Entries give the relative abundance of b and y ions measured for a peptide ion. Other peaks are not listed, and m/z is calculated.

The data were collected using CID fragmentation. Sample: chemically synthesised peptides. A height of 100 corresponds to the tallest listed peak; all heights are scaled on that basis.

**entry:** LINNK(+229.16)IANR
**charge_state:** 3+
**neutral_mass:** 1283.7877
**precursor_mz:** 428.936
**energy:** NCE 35
586.359 / 10 <y8 2+>, 555.845 / 5 <b8 2+>,
529.817 / 100 <y7 2+>, 498.824 / 5 <b7 2+>,
473.283 / 39 <y4>, 463.305 / 10 <b6 2+>,
455.261 / 12 <b4>, 415.774 / 6 <y5 2+>,
406.763 / 41 <b5 2+>, 360.199 / 22 <y3>,
341.218 / 4 <b3>, 289.162 / 2 <y2>,
227.175 / 11 <b2>, 175.119 / 7 <y1>

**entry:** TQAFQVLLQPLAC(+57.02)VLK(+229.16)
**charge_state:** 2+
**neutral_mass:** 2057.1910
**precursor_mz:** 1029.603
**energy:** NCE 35
1682.930 / 9 <b15>, 1610.986 / 2 <y12>,
1569.846 / 5 <b14>, 1482.928 / 11 <y11>,
1470.777 / 2 <b13>, 1383.859 / 39 <y10>,
1310.747 / 7 <b12>, 1270.775 / 40 <y9>,
1239.710 / 3 <b11>, 1157.691 / 100 <y8>,
1126.625 / 3 <b10>, 979.079 / 4 <y15 2+>,
932.580 / 5 <y6>, 915.050 / 3 <y14 2+>,
901.514 / 54 <b8>, 879.531 / 3 <y13 2+>,
819.496 / 18 <y5>, 805.997 / 4 <y12 2+>,
788.430 / 21 <b7>, 748.459 / 24 <y4>,
675.346 / 16 <b6>, 588.428 / 10 <y3>,
576.278 / 3 <b5>, 489.360 / 21 <y2>,
448.219 / 3 <b4>, 376.276 / 24 <y1>,
301.151 / 2 <b3>

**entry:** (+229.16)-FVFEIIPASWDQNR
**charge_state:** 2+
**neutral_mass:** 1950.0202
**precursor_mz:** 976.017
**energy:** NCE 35
1776.916 / 3 <b13>, 1662.873 / 1 <b12>,
1574.796 / 17 <y13>, 1534.814 / 18 <b11>,
1475.728 / 32 <y12>, 1328.659 / 17 <y11>,
1233.708 / 2 <b9>, 1199.617 / 25 <y10>,
1146.676 / 4 <b8>, 1086.533 / 35 <y9>,
1075.639 / 2 <b7>, 978.586 / 17 <b6>,
876.396 / 5 <y7>, 865.502 / 100 <b5>,
805.359 / 6 <y6>, 752.418 / 70 <b4>,
718.327 / 4 <y5>, 623.375 / 14 <b3>,
532.247 / 3 <y4>, 476.307 / 22 <b2>,
417.220 / 29 <y3>, 377.239 / 18 <b1>

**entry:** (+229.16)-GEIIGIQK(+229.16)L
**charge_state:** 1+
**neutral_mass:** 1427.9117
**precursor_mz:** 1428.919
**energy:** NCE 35
1297.824 / 100 <b8>, 1142.735 / 10 <y8>,
1013.692 / 26 <y7>, 940.567 / 33 <b7>,
900.608 / 32 <y6>, 812.508 / 31 <b6>,
787.524 / 52 <y5>, 730.502 / 9 <y4>,
699.424 / 30 <b5>, 642.402 / 20 <b4>,
617.418 / 24 <y3>, 529.318 / 15 <b3>,
489.360 / 9 <y2>, 416.234 / 4 <b2>

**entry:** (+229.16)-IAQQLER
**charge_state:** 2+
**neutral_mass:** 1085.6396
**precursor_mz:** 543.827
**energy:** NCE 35
912.535 / 100 <b6>, 783.493 / 50 <b5>,
744.400 / 76 <y6>, 673.363 / 20 <y5>,
670.409 / 68 <b4>, 417.246 / 5 <y3>,
414.291 / 38 <b2>, 343.254 / 30 <b1>,
304.162 / 4 <y2>, 175.119 / 29 <y1>

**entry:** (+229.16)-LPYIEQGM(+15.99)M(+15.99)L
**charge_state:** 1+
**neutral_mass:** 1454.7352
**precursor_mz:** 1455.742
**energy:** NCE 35
1324.648 / 24 <b9>, 1177.612 / 29 <b8>,
1113.495 / 100 <y9>, 1030.577 / 21 <b7>,
973.556 / 42 <b6>, 853.379 / 3 <y7>,
845.497 / 47 <b5>, 740.295 / 2 <y6>,
716.454 / 31 <b4>, 611.253 / 2 <y5>,
603.370 / 12 <b3>

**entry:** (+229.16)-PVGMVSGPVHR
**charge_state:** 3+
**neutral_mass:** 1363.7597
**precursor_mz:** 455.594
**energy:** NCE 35
1053.596 / 1 <b9>, 857.475 / 8 <b7>,
800.454 / 7 <b6>, 751.421 / 7 <y7>,
713.422 / 30 <b5>, 652.353 / 75 <y6>,
614.353 / 100 <b4>, 595.831 / 28 <b10 2+>,
565.320 / 42 <y5>, 519.779 / 7 <y10 2+>,
508.299 / 50 <y4>, 483.313 / 29 <b3>,
470.245 / 7 <y9 2+>, 441.734 / 47 <y8 2+>,
426.291 / 9 <b2>, 411.246 / 17 <y3>,
376.214 / 26 <y7 2+>, 327.223 / 48 <b1>,
312.178 / 9 <y2>, 283.164 / 22 <y5 2+>,
254.653 / 26 <y4 2+>, 175.119 / 15 <y1>,
156.593 / 2 <y2 2+>

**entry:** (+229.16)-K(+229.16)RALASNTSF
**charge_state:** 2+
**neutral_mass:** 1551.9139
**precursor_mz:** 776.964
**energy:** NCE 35
1300.810 / 1 <b8>, 1199.762 / 4 <b7>,
1085.719 / 3 <b6>, 998.688 / 9 <b5>,
966.500 / 11 <y9>, 927.650 / 8 <b4>,
814.566 / 3 <b3>, 810.399 / 1 <y8>,
743.529 / 14 <b2>, 739.362 / 7 <y7>,
694.425 / 100 <b9 2+>, 650.909 / 50 <b8 2+>,
626.278 / 4 <y6>, 600.385 / 74 <b7 2+>,
587.428 / 12 <b1>, 555.241 / 1 <y5>,
543.363 / 12 <b6 2+>, 499.847 / 20 <b5 2+>,
483.754 / 1 <y9 2+>, 468.209 / 1 <y4>

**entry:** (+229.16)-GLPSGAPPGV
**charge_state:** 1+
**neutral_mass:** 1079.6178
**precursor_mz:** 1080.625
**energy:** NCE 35
963.546 / 4 <b9>, 809.472 / 6 <b7>,
794.441 / 2 <y9>, 712.419 / 100 <b6>,
681.357 / 14 <y8>, 641.382 / 23 <b5>,
584.361 / 5 <b4>, 400.276 / 12 <b2>,
369.213 / 12 <y4>

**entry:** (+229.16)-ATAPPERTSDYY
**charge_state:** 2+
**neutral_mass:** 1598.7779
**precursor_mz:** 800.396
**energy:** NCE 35
1299.585 / 8 <y11>, 1255.648 / 1 <b10>,
1198.537 / 5 <y10>, 1127.500 / 24 <y9>,
1030.448 / 2 <y8>, 709.859 / 14 <b11 2+>,
628.328 / 100 <b10 2+>, 570.345 / 3 <b4>,
476.774 / 3 <b7 2+>, 473.292 / 18 <b3>,
460.171 / 2 <y3>, 402.255 / 8 <b2>,
345.145 / 1 <y2>, 301.207 / 5 <b1>

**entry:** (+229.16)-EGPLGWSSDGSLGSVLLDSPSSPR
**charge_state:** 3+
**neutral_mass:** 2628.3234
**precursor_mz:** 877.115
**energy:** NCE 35
1884.990 / 3 <b17>, 1771.906 / 4 <b16>,
1658.822 / 6 <b15>, 1559.754 / 4 <b14>,
1472.722 / 4 <b13>, 1415.700 / 14 <b12>,
1414.754 / 1 <y14>, 1327.722 / 2 <y13>,
1302.616 / 8 <b11>, 1215.584 / 10 <b10>,
1214.638 / 11 <y12>, 1158.563 / 9 <b9>,
1157.616 / 6 <y11>, 1107.556 / 3 <y22 2+>,
1070.584 / 9 <y10>, 1059.029 / 2 <y21 2+>,
1002.487 / 5 <y20 2+>, 973.976 / 7 <y19 2+>,
971.516 / 54 <y9>, 956.504 / 15 <b7>,
869.472 / 26 <b6>, 858.432 / 73 <y8>,
837.421 / 8 <y17 2+>, 793.905 / 4 <y16 2+>,
745.348 / 80 <y7>, 707.880 / 5 <y14 2+>,
683.393 / 13 <b5>, 664.364 / 5 <y13 2+>,
630.321 / 76 <y6>, 626.371 / 22 <b4>,
607.822 / 3 <y12 2+>, 579.312 / 2 <y11 2+>,
543.289 / 100 <y5>, 535.796 / 2 <y10 2+>,
513.287 / 4 <b3>, 486.261 / 2 <y9 2+>,
446.236 / 4 <y4>, 429.719 / 4 <y8 2+>,
416.234 / 3 <b2>, 359.204 / 26 <y3>,
315.664 / 1 <y6 2+>, 272.172 / 14 <y2>

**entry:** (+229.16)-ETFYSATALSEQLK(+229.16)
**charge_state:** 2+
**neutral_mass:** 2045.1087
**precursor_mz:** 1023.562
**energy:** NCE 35
1670.848 / 17 <b13>, 1439.794 / 33 <y11>,
1276.731 / 50 <y10>, 1213.630 / 50 <b9>,
1189.699 / 33 <y9>, 1118.662 / 50 <y8>,
1100.546 / 33 <b8>, 946.577 / 100 <y6>,
928.461 / 50 <b6>, 857.424 / 50 <b5>,
833.493 / 83 <y5>, 770.392 / 50 <b4>,
746.461 / 33 <y4>, 617.418 / 33 <y3>,
607.329 / 50 <b3>, 489.360 / 17 <y2>,
460.260 / 33 <b2>, 376.276 / 33 <y1>,
359.213 / 33 <b1>

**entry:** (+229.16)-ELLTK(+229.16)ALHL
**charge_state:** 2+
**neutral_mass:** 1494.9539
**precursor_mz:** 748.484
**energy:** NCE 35
1227.808 / 21 <b7>, 1137.756 / 8 <y8>,
1114.724 / 9 <b6>, 1043.687 / 5 <b5>,
1024.672 / 7 <y7>, 911.588 / 11 <y6>,
810.540 / 6 <y5>, 686.429 / 4 <b4>,
682.937 / 100 <b8 2+>, 614.407 / 78 <b7 2+>,
585.381 / 8 <b3>, 569.381 / 2 <y8 2+>,
557.865 / 27 <b6 2+>, 522.347 / 9 <b5 2+>,
512.839 / 2 <y7 2+>, 472.297 / 8 <b2>,
453.282 / 2 <y4>, 382.245 / 2 <y3>,
359.213 / 8 <b1>, 269.161 / 7 <y2>

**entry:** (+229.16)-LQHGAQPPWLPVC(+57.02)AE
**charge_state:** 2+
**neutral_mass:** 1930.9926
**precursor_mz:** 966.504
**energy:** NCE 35
1553.879 / 2 <b12>, 1357.758 / 90 <b10>,
1324.635 / 2 <y12>, 1244.674 / 20 <b9>,
1196.577 / 3 <y10>, 1068.518 / 72 <y9>,
892.977 / 13 <b14 2+>, 874.413 / 2 <y7>,
864.489 / 100 <b6>, 857.458 / 12 <b13 2+>,
777.443 / 12 <b12 2+>, 736.430 / 10 <b5>,
727.909 / 6 <b11 2+>, 688.333 / 17 <y6>,
679.383 / 29 <b10 2+>, 665.393 / 7 <b4>,
622.841 / 8 <b9 2+>, 608.372 / 9 <b3>,
575.249 / 48 <y5>, 481.274 / 1 <b7 2+>,
471.313 / 3 <b2>, 379.128 / 6 <y3>,
343.254 / 1 <b1>